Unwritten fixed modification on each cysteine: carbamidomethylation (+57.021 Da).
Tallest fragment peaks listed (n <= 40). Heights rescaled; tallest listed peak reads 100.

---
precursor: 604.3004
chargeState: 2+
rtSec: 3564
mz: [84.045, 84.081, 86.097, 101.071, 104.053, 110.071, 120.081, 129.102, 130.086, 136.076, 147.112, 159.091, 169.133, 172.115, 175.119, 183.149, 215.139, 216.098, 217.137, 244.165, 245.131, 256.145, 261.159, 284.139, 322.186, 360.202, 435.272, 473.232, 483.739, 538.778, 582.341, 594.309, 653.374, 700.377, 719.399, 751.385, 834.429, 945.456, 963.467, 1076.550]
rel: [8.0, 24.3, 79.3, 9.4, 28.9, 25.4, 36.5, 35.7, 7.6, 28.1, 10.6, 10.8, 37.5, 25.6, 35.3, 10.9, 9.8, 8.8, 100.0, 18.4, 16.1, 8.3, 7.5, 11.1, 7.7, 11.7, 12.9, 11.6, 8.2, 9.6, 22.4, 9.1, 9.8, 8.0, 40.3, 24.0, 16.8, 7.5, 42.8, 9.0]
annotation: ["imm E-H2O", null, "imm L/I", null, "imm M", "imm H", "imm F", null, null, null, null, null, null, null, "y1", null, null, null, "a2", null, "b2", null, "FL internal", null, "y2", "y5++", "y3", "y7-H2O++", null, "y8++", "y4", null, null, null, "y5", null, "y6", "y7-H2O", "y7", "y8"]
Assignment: MIEDHFLFR (confidence 0.99)
Error: +0.6 ppm | Neutral mass: 1206.586 Da

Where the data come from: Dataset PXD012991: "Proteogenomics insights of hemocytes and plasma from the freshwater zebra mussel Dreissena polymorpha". Species sampled: Dreissena polymorpha. Enzymatic digestion was performed using trypsin. Instrument used: Q Exactive.